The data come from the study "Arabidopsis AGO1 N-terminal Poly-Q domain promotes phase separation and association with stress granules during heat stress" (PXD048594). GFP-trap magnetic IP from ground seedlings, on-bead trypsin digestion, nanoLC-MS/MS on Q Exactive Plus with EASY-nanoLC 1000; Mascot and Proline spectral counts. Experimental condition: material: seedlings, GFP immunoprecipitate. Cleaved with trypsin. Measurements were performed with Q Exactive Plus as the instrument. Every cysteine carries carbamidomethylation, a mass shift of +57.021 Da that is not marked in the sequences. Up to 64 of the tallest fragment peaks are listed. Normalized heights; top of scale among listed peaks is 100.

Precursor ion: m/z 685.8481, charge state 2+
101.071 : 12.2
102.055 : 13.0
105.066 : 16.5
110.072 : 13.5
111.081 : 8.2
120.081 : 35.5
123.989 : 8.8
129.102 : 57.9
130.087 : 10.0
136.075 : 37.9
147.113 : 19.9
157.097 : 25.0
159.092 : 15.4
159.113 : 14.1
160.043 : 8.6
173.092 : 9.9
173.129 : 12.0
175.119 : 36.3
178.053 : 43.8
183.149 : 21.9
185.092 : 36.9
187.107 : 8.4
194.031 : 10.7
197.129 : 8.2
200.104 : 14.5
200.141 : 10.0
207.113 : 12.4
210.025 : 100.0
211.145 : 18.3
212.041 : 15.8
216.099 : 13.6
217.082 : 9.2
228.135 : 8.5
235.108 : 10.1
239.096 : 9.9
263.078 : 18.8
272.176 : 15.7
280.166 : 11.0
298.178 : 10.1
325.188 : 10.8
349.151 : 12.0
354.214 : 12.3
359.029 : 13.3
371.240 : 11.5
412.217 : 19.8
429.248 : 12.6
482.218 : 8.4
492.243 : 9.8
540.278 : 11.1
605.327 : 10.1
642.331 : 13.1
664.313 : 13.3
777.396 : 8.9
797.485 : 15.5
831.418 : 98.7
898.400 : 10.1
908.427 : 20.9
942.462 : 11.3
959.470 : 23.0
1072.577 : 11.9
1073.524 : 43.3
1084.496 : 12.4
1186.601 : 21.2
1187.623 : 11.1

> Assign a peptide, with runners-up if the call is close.
SPLNQPELWMR, 99%

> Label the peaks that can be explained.
101.071 immonium Q, 102.055 immonium E, 157.097 a2, 159.092 immonium W, 175.119 y1, 185.092 b2, 280.166 b3-H2O, 298.178 b3, 325.188 internal PLN, 412.217 b4, 492.243 y3, 540.278 b5, 605.327 y4, 642.331 y10++, 831.418 y6, 942.462 y7-NH3, 959.470 y7, 1073.524 y8, 1186.601 y9